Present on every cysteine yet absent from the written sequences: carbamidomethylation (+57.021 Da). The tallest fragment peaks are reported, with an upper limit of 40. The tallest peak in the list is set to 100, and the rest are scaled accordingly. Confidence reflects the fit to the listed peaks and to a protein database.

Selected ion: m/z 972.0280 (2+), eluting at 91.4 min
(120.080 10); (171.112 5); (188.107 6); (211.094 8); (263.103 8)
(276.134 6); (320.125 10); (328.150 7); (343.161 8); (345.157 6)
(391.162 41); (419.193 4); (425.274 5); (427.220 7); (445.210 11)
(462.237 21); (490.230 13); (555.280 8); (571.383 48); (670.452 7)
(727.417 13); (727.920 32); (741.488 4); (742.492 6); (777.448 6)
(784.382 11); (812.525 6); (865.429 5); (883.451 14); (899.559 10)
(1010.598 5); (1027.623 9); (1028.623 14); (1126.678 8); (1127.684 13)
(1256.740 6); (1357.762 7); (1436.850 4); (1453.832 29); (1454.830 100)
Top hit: AGFDVPTEVQSAAVPTILK (0.99)
Modifications: none; Formula: C88H143N21O28; Theoretical neutral mass: 1942.0411 Da; Intensity explained: 51%; Bond coverage: 10 of 18; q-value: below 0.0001; From protein: RNA helicase (KIW84_010368, A0A9D4YJW1); Protein's organism: Pisum sativum; Observed mass: 1942.041 Da
Labelled peaks:
| m/z | ion |
|---|---|
| 120.080 | Imm-F |
| 276.134 | b3 |
| 320.125 | int GFD |
| 328.150 | int PTE |
| 391.162 | b4 |
| 419.193 | int GFDV |
| 425.274 | int PTIL |
| 427.220 | int VPTE |
| 462.237 | a5 |
| 490.230 | b5 |
| 555.280 | int PTEVQ |
| 571.383 | y5 |
| 670.452 | y6 |
| 727.417 | y14(2+) |
| 741.488 | y7 |
| 812.525 | y8 |
| 899.559 | y9 |
| 1010.598 | y10-NH3 |
| 1027.623 | y10 |
| 1126.678 | y11 |
| 1453.832 | y14 |

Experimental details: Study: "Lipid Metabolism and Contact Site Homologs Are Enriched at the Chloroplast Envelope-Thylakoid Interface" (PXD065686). Organism: Lathyrus oleraceus. The study asks how lipids move from the chloroplast envelope to the thylakoid membrane, testing for direct membrane contacts. Pea chloroplast membranes were split into inner envelope and thylakoid fractions and then separated on continuous sucrose gradients. Serial gradient fractions were profiled by proteomics to find proteins enriched in an intermediate-density membrane population. The protein sample was treated with trypsin for digestion. For these measurements the instrument was Orbitrap Eclipse.